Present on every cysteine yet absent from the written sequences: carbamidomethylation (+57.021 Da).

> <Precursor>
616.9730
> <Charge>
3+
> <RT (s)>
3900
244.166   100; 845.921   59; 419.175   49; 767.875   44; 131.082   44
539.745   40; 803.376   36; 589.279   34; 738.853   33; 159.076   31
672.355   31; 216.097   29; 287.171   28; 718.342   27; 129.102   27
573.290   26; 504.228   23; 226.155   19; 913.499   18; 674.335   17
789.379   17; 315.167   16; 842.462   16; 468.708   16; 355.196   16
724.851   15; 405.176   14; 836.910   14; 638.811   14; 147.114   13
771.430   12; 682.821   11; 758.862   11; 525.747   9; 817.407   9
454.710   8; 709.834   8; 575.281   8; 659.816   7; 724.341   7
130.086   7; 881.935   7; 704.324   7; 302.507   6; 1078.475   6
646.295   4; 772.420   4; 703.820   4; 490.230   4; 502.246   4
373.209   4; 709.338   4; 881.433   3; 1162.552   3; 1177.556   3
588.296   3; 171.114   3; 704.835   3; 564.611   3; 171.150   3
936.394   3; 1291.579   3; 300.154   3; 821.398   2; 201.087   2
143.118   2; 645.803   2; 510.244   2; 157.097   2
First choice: SAGVVAGQEVAAVVAEEPK, carrying a calcium ion in place of two protons (+37.947 Da) at an undetermined site
ID confidence: high, 90%
Organism: Nasonia vitripennis
Peak annotations:
  147.114 y1
  244.166 y2
  373.209 y3
  502.246 y4
  573.290 y5
  672.355 y6
  771.430 y7
  842.462 y8
  913.499 y9
  682.821 y13++
  718.342 y14++
  767.875 y15++
  817.407 y16++
  845.921 y17++
  881.433 y18++
  159.076 b2
  216.097 b3
  315.167 b4
  1078.475 b12
  1177.556 b13
  129.102 y1-H2O
  130.086 y1-NH3
  226.155 y2-H2O
  355.196 y3-H2O
  645.803 y12-NH3++
  709.338 y14-H2O++
  709.834 y14-NH3++
  758.862 y15-H2O++
  836.910 y17-H2O++
  131.082 a2
  287.171 a4
  143.118 internal-VA-CO
  157.097 internal-GV
  171.114 internal-VA
  201.087 internal-AE
  300.154 internal-VAE

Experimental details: The sample under study is from Nasonia vitripennis. Proteins were subjected to digestion with trypsin. The mass spectrometer was Q Exactive HF.